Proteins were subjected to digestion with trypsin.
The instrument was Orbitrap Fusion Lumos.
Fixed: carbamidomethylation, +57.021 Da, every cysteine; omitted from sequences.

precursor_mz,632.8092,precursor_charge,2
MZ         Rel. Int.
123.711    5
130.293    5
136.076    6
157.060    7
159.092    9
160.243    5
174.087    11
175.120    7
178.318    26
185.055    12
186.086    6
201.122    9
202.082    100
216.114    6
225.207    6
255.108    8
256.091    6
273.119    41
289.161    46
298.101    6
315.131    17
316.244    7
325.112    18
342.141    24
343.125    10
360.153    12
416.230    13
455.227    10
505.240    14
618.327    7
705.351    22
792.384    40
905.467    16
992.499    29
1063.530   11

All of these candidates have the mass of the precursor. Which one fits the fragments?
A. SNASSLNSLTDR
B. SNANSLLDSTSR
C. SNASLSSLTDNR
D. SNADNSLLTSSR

C = SNASLSSLTDNR.

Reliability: 99%
Marked peaks:
a2 174.09
y1 175.12
b2-NH3 185.06
internal NA 186.09
internal SL 201.12
b2 202.08
b3-H2O 255.11
b3-NH3 256.09
b3 273.12
y2 289.16
b4-H2O 342.14
b4-NH3 343.13
b4 360.15
b5-H2O 455.23
y4 505.24
y6 705.35
y7 792.38
y8 905.47
y9 992.50
y10 1063.53